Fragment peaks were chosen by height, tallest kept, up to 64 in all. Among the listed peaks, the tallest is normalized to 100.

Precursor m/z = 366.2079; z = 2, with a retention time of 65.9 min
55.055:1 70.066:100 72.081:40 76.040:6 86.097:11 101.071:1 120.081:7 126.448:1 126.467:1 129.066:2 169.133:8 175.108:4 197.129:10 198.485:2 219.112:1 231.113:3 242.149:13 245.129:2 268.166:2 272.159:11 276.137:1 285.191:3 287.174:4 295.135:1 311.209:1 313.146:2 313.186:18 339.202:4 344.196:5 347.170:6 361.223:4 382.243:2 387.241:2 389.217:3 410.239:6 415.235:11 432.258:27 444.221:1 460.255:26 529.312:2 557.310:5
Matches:
1. AGLAFPVG | 0.98
Mods: none | Monoisotopic mass: 730.4014 Da | Mass error: -0.2 ppm | Cleavages seen: 6 of 7 | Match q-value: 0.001 | Observed mass: 730.401 Da | Cleavage: one end was not made by the enzyme | Residues the ladder does not order: A1-G2
Annotated peaks: {"y1": 76.040, "y2": 175.108, "y3": 272.159, "b2": 129.066, "b3": 242.149, "b4": 313.186, "b5": 460.255, "b6": 557.310, "a2": 101.071, "a4": 285.191, "a5": 432.258, "a6": 529.312, "int(PV-CO)": 169.133, "int(PV)": 197.129, "int(AF)": 219.112, "int(FP)": 245.129, "int(FPV)": 344.196, "int(GLAF)": 389.217, "int(AFPV)": 415.235, "imm. P": 70.066, "imm. V": 72.081, "imm. L/I": 86.097, "imm. F": 120.081}

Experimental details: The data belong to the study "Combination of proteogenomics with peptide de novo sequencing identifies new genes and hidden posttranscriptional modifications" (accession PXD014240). Taxonomy: Sordaria macrospora. Recorded for this sample: strain: R19027 (wild type); genotype: wild type; genome: PRJNA391581; material: mycelium; time: 7 days; medium: BMM liquid medium; method: trypsin digestion, pH 8. Peptides were generated by digestion with trypsin.